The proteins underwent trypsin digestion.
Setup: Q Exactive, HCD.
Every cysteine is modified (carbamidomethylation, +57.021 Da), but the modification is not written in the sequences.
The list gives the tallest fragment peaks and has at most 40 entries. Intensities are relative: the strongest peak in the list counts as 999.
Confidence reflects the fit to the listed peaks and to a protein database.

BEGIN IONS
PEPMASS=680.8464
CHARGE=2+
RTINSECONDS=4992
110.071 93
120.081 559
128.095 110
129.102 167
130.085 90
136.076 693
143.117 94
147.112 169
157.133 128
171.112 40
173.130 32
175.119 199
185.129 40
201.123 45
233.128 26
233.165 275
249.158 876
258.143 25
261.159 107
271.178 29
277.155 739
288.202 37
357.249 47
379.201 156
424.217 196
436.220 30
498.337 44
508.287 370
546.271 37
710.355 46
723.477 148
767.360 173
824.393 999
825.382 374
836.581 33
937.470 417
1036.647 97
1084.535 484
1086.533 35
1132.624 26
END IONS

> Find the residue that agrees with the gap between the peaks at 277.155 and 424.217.
Difference 147.062, in line with phenylalanine (F) (residue mass 147.068).

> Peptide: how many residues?
The peptide has 12 residues.

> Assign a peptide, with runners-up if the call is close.
YLFLGGSDGYIR
Reliability: 99%

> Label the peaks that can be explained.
{"y8": 824.393, "a2": 249.158, "b2": 277.155, "imm(Y)": 136.076, "imm(F)": 120.081, "y10": 1084.535, "y9": 937.470, "y4": 508.287, "LF-CO internal": 233.165, "y1": 175.119, "b3": 424.217, "y7": 767.360, "LF internal": 261.159, "LG-CO internal": 143.117, "y6": 710.355, "LG internal": 171.112, "y2": 288.202, "y2-NH3": 271.178}

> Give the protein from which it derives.
SAGA complex subunit SPT8 (SPT8, P38915), residues 189 to 200.

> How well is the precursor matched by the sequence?
Theoretical m/z = 680.8484, thus error = -3.0 ppm.